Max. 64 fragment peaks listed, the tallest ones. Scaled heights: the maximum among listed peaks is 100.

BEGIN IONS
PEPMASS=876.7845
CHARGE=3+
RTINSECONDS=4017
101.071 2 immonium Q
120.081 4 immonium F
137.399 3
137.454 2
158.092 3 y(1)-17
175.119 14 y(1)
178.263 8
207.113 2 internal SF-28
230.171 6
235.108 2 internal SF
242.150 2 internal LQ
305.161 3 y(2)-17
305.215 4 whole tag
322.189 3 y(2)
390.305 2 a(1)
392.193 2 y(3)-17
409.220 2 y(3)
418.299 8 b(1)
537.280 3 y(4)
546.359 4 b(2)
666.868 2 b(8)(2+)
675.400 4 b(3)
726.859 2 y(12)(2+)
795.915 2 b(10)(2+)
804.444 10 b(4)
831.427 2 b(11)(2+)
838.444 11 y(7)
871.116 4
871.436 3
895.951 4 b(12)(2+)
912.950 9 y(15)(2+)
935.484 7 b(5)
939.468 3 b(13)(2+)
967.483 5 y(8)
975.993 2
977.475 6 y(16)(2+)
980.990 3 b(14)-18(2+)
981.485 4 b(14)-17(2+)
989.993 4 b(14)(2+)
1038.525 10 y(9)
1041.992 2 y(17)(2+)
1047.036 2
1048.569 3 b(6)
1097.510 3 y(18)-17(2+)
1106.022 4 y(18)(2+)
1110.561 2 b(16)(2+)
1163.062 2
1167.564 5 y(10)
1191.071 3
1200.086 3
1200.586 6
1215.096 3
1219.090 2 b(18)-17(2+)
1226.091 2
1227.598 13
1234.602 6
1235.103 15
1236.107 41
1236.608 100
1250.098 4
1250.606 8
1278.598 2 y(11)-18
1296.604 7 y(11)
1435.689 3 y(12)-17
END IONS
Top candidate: [+304.2071]-LQEEMLQREEAESTLQSFR, 99%
Formula: C105[13C]7H183N29[15N]2O39S | Calculated monoisotopic mass: 2627.3186 Da | Precursor mass error: +5.0 ppm | Explained intensity: 44% | Bonds covered: 18 of 18 | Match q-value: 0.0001

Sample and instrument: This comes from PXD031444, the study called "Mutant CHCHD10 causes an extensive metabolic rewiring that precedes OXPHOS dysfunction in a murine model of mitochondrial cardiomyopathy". The biological source of the sample is Mus musculus. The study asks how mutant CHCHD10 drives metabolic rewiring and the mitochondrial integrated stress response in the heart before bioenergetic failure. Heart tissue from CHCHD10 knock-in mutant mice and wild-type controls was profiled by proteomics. Conditions of this sample: material: heart. Peptides were produced with trypsin as the protease. Measured on Orbitrap Fusion Lumos (HCD).